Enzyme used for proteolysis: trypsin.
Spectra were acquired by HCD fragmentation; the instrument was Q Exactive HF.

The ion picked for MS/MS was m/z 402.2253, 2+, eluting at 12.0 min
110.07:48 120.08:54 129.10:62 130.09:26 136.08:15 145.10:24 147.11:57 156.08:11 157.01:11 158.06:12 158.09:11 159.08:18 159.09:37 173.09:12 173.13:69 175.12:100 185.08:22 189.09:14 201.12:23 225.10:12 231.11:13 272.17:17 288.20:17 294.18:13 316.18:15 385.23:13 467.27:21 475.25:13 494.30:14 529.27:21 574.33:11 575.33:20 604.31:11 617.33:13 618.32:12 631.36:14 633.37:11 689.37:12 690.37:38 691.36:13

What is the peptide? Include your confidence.
TAHSLFK
Estimated confidence: secure, 98%
Not ruled out: none

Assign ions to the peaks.
129.10 [y1-H2O] | 147.11 [y1] | 120.08 [Imm-F] | 110.07 [Imm-H] | 130.09 [y1-NH3] | 145.10 [a2] | 316.18 [y5++] | 494.30 [y4] | 631.36 [y5] | 294.18 [y2] | 173.09 [b2]